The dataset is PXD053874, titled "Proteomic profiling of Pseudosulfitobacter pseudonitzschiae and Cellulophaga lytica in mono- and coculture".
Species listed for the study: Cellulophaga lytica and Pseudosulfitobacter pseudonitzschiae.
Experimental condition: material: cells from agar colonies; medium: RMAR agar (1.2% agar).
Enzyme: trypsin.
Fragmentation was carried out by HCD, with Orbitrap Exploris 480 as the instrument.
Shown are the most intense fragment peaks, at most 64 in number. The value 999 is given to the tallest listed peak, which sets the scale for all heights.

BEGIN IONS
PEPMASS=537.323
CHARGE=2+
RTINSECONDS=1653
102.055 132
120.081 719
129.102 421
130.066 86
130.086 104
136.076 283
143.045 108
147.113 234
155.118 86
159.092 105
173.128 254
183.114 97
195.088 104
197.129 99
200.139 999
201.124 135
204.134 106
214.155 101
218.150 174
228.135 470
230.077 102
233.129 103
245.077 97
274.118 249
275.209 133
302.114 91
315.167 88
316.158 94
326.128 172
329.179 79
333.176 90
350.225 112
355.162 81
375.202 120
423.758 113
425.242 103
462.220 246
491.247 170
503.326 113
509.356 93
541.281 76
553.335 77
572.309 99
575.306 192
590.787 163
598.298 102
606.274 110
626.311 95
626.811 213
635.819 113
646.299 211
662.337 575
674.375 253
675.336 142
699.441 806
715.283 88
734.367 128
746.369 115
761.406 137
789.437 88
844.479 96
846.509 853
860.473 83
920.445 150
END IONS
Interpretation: NIFPVLDKK (firm)
Molecular formula: C51H84N12O13
Calculated monoisotopic mass: 1072.6281 Da
Intensity explained: 43%
Protein's organism: Cellulophaga lytica
Peak assignments:
  120.081 immonium F
  129.102 y(1)-H2O
  130.086 y(1)-NH3
  147.113 y(1)
  200.139 a(2)
  228.135 b(2)
  275.209 y(2)
  350.225 y(6) 2+
  375.202 b(3)
  423.758 y(7) 2+
  425.242 int PVLD
  553.335 int PVLDK
  699.441 y(6)
  846.509 y(7)
Probable second peptide in the scan: GHMPYEFANDIEGK/3 at m/z 536.58, with b(2) 195.088, y(2) 204.134, b(3) 326.128, y(3) 333.176, y(6) 675.336, b(6) 715.283, y(7) 746.369